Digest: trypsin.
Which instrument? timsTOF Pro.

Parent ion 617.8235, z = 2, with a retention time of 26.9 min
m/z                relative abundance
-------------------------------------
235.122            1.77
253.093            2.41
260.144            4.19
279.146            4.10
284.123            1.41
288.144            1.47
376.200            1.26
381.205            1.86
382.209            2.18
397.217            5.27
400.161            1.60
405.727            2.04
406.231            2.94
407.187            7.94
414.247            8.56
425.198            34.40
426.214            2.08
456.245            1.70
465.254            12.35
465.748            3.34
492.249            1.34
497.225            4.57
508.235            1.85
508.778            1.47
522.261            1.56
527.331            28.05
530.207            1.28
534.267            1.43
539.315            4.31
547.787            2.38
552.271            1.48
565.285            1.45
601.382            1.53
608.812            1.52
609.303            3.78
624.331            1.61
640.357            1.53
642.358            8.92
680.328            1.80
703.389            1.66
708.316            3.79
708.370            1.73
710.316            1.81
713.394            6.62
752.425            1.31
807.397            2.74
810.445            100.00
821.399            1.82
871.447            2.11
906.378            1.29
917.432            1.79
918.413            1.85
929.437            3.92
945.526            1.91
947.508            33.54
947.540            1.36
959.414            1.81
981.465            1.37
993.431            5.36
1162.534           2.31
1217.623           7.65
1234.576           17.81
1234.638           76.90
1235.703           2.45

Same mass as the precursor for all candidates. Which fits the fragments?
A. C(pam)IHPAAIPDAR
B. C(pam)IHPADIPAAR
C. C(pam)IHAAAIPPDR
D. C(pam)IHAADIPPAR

(B)

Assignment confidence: 0.99
Ions assigned:
y4	414.247
y5	527.331
y6	642.358
y7	713.394
y8	810.445
y8^2+	405.727
y9	947.508
b3	425.198
b6	708.316
b7	821.399
y4-17	397.217
y9-18^2+	465.254
y9-17^2+	465.748
b3-18	407.187
b5-18^2+	288.144
a2	260.144
precursor-18^2+	608.812
precursor-17^2+	609.303
precursor	1234.638
int. PAD	284.123